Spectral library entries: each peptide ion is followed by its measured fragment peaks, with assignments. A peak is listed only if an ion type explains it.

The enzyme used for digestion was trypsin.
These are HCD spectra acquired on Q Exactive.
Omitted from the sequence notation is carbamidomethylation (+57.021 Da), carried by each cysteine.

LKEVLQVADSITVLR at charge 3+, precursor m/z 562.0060
158.092(0.07) y1-NH3
175.119(0.40) y1
242.186(0.08) b2
271.176(0.11) y2-NH3
288.202(0.16) y2
356.223(0.08) b6 2+
371.226(0.07) b3
387.270(0.17) y3
470.298(0.15) b4
488.318(1.00) y4
583.381(0.14) b5
601.403(0.24) y5
688.433(0.37) y6
694.412(0.09) b6-NH3
711.438(0.26) b6
803.460(0.70) y7
810.509(0.13) b7
856.487(0.09) y8-H2O
874.497(0.42) y8
973.565(0.12) y9
Certainty: 0.99

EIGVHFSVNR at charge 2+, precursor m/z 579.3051
84.045(0.10) Imm-E-H2O
86.097(0.87) Imm-L/I
87.056(0.14) Imm-N
102.055(0.10) a1
110.071(1.00) Imm-H
112.087(0.09) Imm-R-NH3
120.081(0.11) Imm-F
158.092(0.07) y1-NH3
175.119(0.50) y1
215.139(0.71) a2
225.123(0.25) b2-H2O
237.134(0.06) internal VH
243.133(0.12) b2
257.139(0.11) internal HF-CO
272.135(0.09) y2-NH3
282.144(0.16) b3-H2O
285.134(0.15) internal HF
289.161(0.07) y2
294.155(0.12) internal GVH
300.154(0.23) b3
380.197(0.85) y6 2+
388.229(0.08) y3
458.242(0.24) y8 2+
475.261(0.47) y4
514.784(0.10) y9 2+
518.271(0.13) b5-H2O
536.281(0.06) b5
570.301(0.34) prec-H2O 2+
622.329(0.79) y5
742.364(0.06) y6-NH3
759.387(0.75) y6
915.477(0.35) y8
Certainty: 0.99

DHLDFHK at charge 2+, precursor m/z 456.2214
84.081(1.00) Imm-K-NH3
86.097(0.08) Imm-L/I
88.040(0.02) a1
101.108(0.11) Imm-K
110.072(0.59) Imm-H
120.081(0.09) Imm-F
129.102(0.52) y1-H2O
130.086(0.19) y1-NH3
147.113(0.19) y1
225.098(0.13) a2
235.082(0.06) b2-H2O
253.093(0.38) b2
266.161(0.05) y2-H2O
284.171(0.06) y2
348.167(0.02) b3-H2O
366.177(0.06) b3
398.709(0.04) y6 2+
400.161(0.03) internal DFH
431.240(0.05) y3
447.217(0.03) prec-H2O 2+
463.192(0.03) b4-H2O
481.203(0.08) b4
513.245(0.04) internal HLDF
546.267(0.05) y4
628.271(0.04) b5
641.341(0.02) y5-H2O
659.351(0.07) y5
Certainty: 0.99

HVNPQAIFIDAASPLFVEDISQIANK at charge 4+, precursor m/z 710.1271
201.123(0.16) internal IS
211.144(0.26) internal PL
216.097(0.11) internal SQ
226.118(0.19) internal PQ
229.118(0.17) internal ID
237.134(0.07) b2
244.129(0.07) y2-NH3
258.108(0.13) internal DAA
261.156(0.34) y2
288.647(0.30) b5 2+
297.155(0.10) internal PQA
298.175(0.10) internal SPL
300.155(0.11) internal IDA
324.166(0.50) b6 2+
329.181(0.09) internal ISQ
332.192(0.41) y3
333.166(0.24) b3-H2O
344.145(0.07) internal VED
345.139(0.08) internal DAAS
351.177(0.30) b3
358.212(0.20) internal PLF
376.186(0.30) internal FID
380.708(0.24) b7 2+
411.198(0.09) internal NPQA
445.244(0.07) internal SPLF
445.276(0.21) y4
447.224(0.07) internal FIDA
454.242(0.20) b8 2+
457.280(0.07) internal PLFV
510.784(0.09) b9 2+
573.335(0.12) y5
576.288(0.26) b5
586.322(0.09) internal PLFVE
603.816(0.08) b11 2+
619.329(0.09) a6
647.325(0.90) b6
660.366(0.49) y6
701.349(0.14) internal PLFVED
732.414(0.09) a7
737.401(0.09) y13 2+
760.408(1.00) b7
773.451(0.16) y7
888.477(0.28) y8
907.477(0.49) b8
1017.519(0.40) y9
1020.561(0.08) b9
1116.589(0.22) y10
1263.657(0.21) y11
1346.684(0.08) b13-H2O
1364.698(0.07) b13
1473.793(0.15) y13
1474.796(0.16) y13 isotope
Certainty: 0.99

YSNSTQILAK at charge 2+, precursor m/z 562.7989
84.045(0.04) Imm-Q-NH3
84.081(0.18) Imm-K-NH3
86.097(0.66) Imm-L/I
87.056(0.11) Imm-N
101.071(0.04) Imm-Q
129.102(0.32) y1-H2O
130.086(0.10) y1-NH3
136.076(1.00) Imm-Y
147.113(0.16) y1
157.133(0.06) internal LA-CO
185.128(0.06) internal LA
201.123(0.03) y2-NH3
202.082(0.04) internal SN
212.103(0.02) internal TQ-H2O
218.150(0.09) y2
223.107(0.23) a2
230.113(0.04) internal TQ
251.102(0.09) b2
331.233(0.07) y3
343.197(0.02) internal TQI
431.188(0.02) internal NSTQ
444.317(0.04) y4
572.376(0.03) y5
673.423(0.05) y6
760.455(0.05) y7
874.497(0.08) y8
944.508(0.02) y9-NH3
961.529(0.07) y9
Certainty: 0.99

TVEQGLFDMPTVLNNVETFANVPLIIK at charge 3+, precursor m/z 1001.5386
260.196(0.23) y2
297.119(0.09) internal EQG-H2O
298.176(0.11) internal PTV
315.130(0.09) internal EQG
324.228(0.34) internal PLI
328.162(0.09) internal NNV
330.164(0.10) b3
373.281(0.13) y3
382.208(0.11) internal ANVP
437.311(0.10) internal PLII
515.244(0.09) b5
583.417(1.00) y5
610.321(0.10) b6-H2O
628.332(0.11) b6
639.348(0.09) internal PTVLNN
682.486(0.12) y6
796.528(0.16) y7
867.565(0.30) y8
890.419(0.16) b8
1003.458(0.13) b9-H2O
1014.633(0.19) y9
1021.464(0.16) b9
1115.681(0.23) y10
1244.724(0.42) y11
1343.791(0.09) y12
Certainty: 0.99